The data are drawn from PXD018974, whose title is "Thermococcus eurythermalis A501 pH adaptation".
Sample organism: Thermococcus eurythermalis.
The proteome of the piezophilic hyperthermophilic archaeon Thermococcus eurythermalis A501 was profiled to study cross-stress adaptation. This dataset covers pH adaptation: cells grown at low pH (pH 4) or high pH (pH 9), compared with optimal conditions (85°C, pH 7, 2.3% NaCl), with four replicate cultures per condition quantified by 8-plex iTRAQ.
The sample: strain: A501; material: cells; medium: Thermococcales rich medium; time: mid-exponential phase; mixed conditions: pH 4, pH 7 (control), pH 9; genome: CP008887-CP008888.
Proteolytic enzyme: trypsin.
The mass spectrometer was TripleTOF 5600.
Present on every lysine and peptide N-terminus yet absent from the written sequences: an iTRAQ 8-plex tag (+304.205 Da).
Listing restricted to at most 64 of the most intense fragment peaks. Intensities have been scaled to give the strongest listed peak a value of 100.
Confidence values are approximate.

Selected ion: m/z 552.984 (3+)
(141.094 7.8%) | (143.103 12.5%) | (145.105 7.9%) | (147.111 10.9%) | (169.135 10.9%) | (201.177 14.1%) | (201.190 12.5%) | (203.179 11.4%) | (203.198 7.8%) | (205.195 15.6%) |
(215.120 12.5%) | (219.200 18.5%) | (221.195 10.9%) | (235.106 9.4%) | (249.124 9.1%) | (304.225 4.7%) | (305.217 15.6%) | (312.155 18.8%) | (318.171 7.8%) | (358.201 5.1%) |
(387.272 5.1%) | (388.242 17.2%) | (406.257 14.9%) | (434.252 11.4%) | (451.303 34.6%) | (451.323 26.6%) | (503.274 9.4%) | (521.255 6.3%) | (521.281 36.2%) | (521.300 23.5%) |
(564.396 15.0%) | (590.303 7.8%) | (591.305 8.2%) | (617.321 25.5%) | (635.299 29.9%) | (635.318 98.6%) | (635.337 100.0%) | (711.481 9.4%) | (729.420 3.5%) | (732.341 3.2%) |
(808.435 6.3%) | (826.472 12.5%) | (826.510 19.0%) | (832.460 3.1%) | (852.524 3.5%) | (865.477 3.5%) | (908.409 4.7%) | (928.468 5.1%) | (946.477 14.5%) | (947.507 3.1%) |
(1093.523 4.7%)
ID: TDNPVDFLK
How sure: 0.99
Modified residues: only the fixed ones | Chemical formula: C61[13C]14H121N17[15N]2O22 | Calculated monoisotopic mass: 1655.9344 Da | Share of listed intensity explained: 40% | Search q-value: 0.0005 | Protein's organism: Thermococcus eurythermalis | Neutral mass: 1655.930 Da | Stretches of unproven order: P4-V5
Ions assigned:
- whole tag, 305.217
- int(PVD), 312.155
- b1, 406.257
- y1, 451.323
- b2-H2O, 503.274
- b2, 521.281
- y2, 564.396
- b3-H2O, 617.321
- b3, 635.337
- y3, 711.481
- y4, 826.510
- b6-H2O, 928.468
- b6, 946.477
- b7, 1093.523